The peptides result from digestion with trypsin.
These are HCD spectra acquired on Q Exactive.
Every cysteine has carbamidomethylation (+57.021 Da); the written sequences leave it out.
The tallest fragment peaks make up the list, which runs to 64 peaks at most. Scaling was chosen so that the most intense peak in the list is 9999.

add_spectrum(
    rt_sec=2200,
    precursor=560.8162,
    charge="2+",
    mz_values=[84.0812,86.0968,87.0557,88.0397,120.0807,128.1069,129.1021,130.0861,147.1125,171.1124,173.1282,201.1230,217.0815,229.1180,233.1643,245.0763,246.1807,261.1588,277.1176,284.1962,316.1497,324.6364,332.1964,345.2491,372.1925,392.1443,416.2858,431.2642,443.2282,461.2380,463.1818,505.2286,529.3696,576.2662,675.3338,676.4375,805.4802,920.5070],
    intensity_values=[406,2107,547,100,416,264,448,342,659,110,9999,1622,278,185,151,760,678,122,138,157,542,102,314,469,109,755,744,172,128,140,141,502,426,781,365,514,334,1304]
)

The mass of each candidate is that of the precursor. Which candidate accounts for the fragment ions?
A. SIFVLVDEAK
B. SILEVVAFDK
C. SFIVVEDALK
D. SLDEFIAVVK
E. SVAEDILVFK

The peptide is SLDEFIAVVK (D).

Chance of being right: 99%
Peak annotations:
  147.11 y1
  246.18 y2
  345.25 y3
  416.29 y4
  529.37 y5
  676.44 y6
  805.48 y7
  920.51 y8
  201.12 b2
  316.15 b3
  129.10 y1-H2O
  130.09 y1-NH3
  173.13 a2
  171.11 int(AV)
  217.08 int(DE-CO)
  229.12 int(LD)
  233.16 int(FI-CO)
  245.08 int(DE)
  261.16 int(FI)
  277.12 int(EF)
  284.20 int(IAV)
  332.20 int(FIA)
  392.14 int(DEF)
  431.26 int(FIAV)
  461.24 int(EFIA)
  505.23 int(LDEF)
  84.08 immonium K-NH3
  86.10 immonium L/I
  88.04 immonium D
  120.08 immonium F